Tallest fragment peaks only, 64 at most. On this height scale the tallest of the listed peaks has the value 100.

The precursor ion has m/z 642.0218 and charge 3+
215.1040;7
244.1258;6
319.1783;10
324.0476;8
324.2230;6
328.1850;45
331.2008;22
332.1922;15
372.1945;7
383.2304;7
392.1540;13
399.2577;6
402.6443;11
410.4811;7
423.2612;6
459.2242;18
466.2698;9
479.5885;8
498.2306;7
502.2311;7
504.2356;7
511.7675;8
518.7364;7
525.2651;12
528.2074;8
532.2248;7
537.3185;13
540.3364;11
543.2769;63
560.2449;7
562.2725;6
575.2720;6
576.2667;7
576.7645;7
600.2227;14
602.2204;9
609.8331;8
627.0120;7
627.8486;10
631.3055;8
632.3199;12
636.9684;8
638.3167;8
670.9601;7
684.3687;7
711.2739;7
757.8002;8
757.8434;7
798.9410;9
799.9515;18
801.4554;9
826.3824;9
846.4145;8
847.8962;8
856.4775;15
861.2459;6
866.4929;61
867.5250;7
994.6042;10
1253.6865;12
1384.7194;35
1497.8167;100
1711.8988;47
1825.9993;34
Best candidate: VLDVLMMQKPIIPDPSK - near certain
Theoretical neutral mass: 1923.0573 Da
Error: -7.1 ppm
Backbone bonds with an ion: 9 of 16
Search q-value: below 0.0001
Neutral mass: 1923.044 Da
Stretches of unproven order: V1-L2, M7-Q8, P10-I12, P13-D14, P15-K17
Explained peaks: 1497.8167 = y13, 543.2769 = y5, 866.4929 = y8, 1711.8988 = y15, 328.1850 = b3, 1384.7194 = y12, 331.2008 = y3, 459.2242 = int. DVLM, 525.2651 = y5-H2O, 1253.6865 = y11, 540.3364 = b5, 994.6042 = y9, 798.9410 = y14++, 215.1040 = y4-NH3++

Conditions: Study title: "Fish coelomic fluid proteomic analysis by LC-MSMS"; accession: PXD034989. Peptides were produced with trypsin as the protease. The spectra were recorded on timsTOF Pro.